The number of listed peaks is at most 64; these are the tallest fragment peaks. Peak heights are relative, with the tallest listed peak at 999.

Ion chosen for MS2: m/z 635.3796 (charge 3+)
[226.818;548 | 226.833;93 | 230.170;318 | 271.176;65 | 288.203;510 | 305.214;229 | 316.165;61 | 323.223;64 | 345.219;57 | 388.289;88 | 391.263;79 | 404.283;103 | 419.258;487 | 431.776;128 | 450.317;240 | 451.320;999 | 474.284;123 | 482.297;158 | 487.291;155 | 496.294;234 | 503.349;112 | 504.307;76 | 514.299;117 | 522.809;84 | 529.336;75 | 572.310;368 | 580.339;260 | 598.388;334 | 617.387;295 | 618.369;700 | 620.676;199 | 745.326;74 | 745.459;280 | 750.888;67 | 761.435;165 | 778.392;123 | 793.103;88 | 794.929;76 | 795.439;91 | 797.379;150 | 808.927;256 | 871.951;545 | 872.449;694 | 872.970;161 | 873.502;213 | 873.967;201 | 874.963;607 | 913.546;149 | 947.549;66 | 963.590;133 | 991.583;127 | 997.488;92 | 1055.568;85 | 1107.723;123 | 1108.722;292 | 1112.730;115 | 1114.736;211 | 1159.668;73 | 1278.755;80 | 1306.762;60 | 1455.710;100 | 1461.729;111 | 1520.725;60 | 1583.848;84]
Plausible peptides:
1) (tmtpro)-RGIASTTPAFFK(tmtpro) - 90%
Modified residues: a TMTpro tag on the N-terminus and a TMTpro tag on K12; Molecular formula: C76[13C]14H144N18[15N]4O22; Precursor mass error: -0.4 ppm; Cleavages seen: 4 of 11; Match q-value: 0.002; Precursor neutral mass: 1903.117 Da
Ion assignments:
[226.818;548 ? | 226.833;93 ? | 230.170;318 ? | 271.176;65 ? | 288.203;510 ? | 305.214;229 tag ion | 316.165;61 int. PAF | 323.223;64 ? | 345.219;57 ? | 388.289;88 ? | 391.263;79 ? | 404.283;103 ? | 419.258;487 ? | 431.776;128 ? | 450.317;240 ? | 451.320;999 y1 | 474.284;123 ? | 482.297;158 ? | 487.291;155 b7-H2O++ | 496.294;234 b7++ | 503.349;112 ? | 504.307;76 ? | 514.299;117 ? | 522.809;84 ? | 529.336;75 ? | 572.310;368 ? | 580.339;260 b9++ | 598.388;334 y2 | 617.387;295 ? | 618.369;700 ? | 620.676;199 ? | 745.326;74 ? | 745.459;280 y3 | 750.888;67 ? | 761.435;165 ? | 778.392;123 ? | 793.103;88 ? | 794.929;76 ? | 795.439;91 ? | 797.379;150 ? | 808.927;256 ? | 871.951;545 ? | 872.449;694 ? | 872.970;161 ? | 873.502;213 b6-NH3 | 873.967;201 ? | 874.963;607 ? | 913.546;149 y5 | 947.549;66 ? | 963.590;133 a7 | 991.583;127 b7 | 997.488;92 ? | 1055.568;85 ? | 1107.723;123 ? | 1108.722;292 ? | 1112.730;115 ? | 1114.736;211 ? | 1159.668;73 b9 | 1278.755;80 a10 | 1306.762;60 b10 | 1455.710;100 ? | 1461.729;111 ? | 1520.725;60 ? | 1583.848;84 ?]

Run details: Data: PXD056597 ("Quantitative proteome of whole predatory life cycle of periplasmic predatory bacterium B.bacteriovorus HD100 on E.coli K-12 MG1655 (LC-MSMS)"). The sample originates from Bdellovibrio bacteriovorus HD100. Sample conditions: strain: HD100 and K-12 MG1655; material: cell pellet; genotype: wild type; medium: Ca/HEPES buffer. Protein cleavage by trypsin. For these measurements the instrument was Orbitrap Fusion Lumos.